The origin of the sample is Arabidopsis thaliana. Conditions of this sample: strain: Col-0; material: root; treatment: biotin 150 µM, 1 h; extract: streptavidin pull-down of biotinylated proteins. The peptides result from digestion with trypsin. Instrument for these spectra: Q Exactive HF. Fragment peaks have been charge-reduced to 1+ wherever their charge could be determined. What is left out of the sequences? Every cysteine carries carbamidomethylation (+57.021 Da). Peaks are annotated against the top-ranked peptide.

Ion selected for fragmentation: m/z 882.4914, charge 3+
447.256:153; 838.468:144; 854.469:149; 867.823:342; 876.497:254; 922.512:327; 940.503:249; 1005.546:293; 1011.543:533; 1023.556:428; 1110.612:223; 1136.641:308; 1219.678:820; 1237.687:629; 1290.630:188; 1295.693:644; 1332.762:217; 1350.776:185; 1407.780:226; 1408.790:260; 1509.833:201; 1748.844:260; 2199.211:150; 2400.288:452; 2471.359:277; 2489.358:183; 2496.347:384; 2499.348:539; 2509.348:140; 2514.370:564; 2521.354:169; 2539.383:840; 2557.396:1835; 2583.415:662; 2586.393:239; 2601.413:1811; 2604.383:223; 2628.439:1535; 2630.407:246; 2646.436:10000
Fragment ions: no assignments
Putative peptide: no confident match